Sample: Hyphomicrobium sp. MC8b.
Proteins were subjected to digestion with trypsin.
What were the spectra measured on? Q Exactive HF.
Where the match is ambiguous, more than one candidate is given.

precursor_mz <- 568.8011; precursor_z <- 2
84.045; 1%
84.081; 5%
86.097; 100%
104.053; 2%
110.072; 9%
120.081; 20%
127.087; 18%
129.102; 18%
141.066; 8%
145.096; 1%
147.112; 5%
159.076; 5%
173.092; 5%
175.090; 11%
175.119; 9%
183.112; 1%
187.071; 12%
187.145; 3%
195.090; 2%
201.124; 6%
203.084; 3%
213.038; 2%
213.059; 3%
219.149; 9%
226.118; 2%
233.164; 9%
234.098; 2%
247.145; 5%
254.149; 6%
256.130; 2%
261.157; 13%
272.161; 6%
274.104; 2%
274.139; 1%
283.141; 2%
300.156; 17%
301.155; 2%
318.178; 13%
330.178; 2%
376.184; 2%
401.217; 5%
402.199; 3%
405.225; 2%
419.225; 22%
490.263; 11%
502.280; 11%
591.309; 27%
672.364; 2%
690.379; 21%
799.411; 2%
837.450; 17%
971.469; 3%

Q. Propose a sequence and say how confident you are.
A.
1. ADIFVTATGNK (confidence 99%)

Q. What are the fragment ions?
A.
* 84.081 = Imm-K-NH3
* 86.097 = Imm-L/I
* 120.081 = Imm-F
* 129.102 = y1-H2O
* 145.096 = internal TA-CO
* 147.112 = y1
* 159.076 = a2
* 173.092 = internal TA
* 183.112 = internal VT-H2O
* 187.071 = b2
* 201.124 = internal VT
* 219.149 = internal FV-CO
* 247.145 = internal FV
* 256.130 = internal TAT-H2O
* 261.157 = y2
* 272.161 = a3
* 274.139 = internal TAT
* 300.156 = b3
* 301.155 = y3-NH3
* 318.178 = y3
* 401.217 = y4-H2O
* 402.199 = y4-NH3
* 419.225 = y4
* 490.263 = y5
* 591.309 = y6
* 672.364 = y7-H2O
* 690.379 = y7
* 837.450 = y8